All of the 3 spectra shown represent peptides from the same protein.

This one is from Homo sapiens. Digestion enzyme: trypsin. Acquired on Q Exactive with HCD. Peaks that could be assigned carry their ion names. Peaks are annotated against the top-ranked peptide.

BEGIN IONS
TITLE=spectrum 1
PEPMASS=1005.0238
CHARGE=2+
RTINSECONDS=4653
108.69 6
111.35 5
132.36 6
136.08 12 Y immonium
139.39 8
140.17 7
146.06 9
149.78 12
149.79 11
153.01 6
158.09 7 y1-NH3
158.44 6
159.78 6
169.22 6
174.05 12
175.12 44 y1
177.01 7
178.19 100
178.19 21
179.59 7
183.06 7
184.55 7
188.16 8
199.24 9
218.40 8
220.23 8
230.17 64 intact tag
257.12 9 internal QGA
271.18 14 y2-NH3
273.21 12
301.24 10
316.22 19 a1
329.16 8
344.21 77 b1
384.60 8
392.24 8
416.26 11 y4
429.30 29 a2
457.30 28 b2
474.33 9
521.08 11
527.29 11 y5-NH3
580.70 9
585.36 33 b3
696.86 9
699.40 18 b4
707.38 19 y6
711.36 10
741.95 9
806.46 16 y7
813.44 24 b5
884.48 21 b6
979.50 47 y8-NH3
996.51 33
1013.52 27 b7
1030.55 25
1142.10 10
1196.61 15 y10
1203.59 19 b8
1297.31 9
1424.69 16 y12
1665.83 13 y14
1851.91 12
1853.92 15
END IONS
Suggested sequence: [TMT6plex]-NLQNNAEW[Trp->Kynurenin]VYQGAIR - high, 90%

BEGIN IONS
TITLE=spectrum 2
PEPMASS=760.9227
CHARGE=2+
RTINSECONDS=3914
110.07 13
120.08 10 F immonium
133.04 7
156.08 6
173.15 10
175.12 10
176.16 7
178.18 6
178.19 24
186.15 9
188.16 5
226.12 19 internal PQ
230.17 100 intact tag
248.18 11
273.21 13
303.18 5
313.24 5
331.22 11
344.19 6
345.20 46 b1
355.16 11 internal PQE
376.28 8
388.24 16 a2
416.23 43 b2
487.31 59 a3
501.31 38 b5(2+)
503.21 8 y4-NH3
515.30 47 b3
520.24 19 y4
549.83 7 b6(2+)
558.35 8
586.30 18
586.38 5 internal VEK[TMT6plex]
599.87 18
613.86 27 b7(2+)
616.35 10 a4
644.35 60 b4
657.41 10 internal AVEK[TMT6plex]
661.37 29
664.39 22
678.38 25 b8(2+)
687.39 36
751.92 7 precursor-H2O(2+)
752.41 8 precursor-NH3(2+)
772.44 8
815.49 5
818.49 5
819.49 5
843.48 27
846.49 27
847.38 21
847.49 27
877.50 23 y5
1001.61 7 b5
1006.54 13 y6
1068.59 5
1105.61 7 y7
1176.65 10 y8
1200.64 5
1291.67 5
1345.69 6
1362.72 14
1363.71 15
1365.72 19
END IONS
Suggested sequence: [TMT6plex]-DAVEK[TMT6plex]PQEF - very high, 99%

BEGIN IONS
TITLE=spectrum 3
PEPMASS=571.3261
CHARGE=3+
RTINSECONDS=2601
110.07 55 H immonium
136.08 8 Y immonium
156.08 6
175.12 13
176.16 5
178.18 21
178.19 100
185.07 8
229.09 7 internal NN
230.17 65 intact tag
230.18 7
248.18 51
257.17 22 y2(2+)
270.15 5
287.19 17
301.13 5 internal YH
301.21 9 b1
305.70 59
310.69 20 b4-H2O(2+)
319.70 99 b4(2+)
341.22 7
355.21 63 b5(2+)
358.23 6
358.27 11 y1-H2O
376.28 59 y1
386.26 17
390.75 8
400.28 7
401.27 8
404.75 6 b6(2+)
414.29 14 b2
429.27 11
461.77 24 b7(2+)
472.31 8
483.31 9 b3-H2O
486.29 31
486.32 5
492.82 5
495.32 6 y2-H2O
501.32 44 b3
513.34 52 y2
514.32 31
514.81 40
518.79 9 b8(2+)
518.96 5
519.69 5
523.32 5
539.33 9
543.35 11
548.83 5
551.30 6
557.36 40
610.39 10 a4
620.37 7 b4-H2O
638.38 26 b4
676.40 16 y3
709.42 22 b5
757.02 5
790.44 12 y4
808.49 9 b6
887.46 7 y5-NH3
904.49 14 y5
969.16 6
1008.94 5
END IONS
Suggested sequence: [TMT6plex]-ALSHAVNNYHK[TMT6plex] - very high, 99%

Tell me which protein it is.
Apolipoprotein B-100 (APOB, P04114).